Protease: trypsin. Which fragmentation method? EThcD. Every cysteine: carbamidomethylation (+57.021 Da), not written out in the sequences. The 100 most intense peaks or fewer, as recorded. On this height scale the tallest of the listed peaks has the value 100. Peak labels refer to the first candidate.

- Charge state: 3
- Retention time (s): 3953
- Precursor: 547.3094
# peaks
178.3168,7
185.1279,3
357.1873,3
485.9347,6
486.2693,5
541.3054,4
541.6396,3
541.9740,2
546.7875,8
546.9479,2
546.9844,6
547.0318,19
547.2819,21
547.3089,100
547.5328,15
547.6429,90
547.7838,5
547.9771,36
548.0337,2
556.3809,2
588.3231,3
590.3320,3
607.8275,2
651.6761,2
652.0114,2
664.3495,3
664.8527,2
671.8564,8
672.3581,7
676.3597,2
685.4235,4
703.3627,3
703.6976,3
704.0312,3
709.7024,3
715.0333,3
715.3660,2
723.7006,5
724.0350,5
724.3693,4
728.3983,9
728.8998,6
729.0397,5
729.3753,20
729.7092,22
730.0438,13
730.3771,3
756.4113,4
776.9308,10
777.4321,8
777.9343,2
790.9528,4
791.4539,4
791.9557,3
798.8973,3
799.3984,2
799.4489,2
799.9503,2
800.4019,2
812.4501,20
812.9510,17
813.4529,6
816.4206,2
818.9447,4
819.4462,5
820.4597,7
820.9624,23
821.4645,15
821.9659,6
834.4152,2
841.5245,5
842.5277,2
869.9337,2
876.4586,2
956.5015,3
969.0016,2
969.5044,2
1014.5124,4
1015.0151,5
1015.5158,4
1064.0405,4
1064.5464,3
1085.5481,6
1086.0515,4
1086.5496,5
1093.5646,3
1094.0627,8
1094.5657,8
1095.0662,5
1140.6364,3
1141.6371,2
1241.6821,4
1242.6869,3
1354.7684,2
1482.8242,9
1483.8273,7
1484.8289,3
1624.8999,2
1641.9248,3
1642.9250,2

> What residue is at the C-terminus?
Arginine, written R.

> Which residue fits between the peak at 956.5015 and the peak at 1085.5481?
Observed 129.0466, residue mass 129.0426, matched to glutamate (E).

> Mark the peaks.
185.1279 b2, 485.9347 y13(3+), 486.2693 y13(3+) iso1, 541.3054 parent-H2O(3+), 541.6396 parent-H2O(3+) iso1, 541.9740 parent-H2O(3+) iso2, 547.3089 parent(3+), 547.6429 parent(3+) iso1, 547.9771 parent(3+) iso2, 556.3809 c6, 588.3231 z5, 607.8275 y10(2+), 671.8564 y12(2+), 672.3581 y12(2+) iso1, 685.4235 c7, 728.3983 y13(2+), 728.8998 y13(2+) iso1, 776.9308 z14(2+), 777.4321 z14(2+) iso1, 777.9343 z14(2+) iso2, 816.4206 y7, 820.4597 parent(2+), 841.5245 c8, 842.5277 c8 iso1, 956.5015 z8, 1085.5481 z9, 1086.5496 z9+H, 1140.6364 c11, 1141.6371 c11 iso1, 1241.6821 c12, 1242.6869 c12 iso1, 1354.7684 c13, 1482.8242 c14, 1483.8273 c14 iso1, 1484.8289 c14 iso2

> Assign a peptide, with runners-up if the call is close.
ALIGALERDPSTLQR (prob. 99%)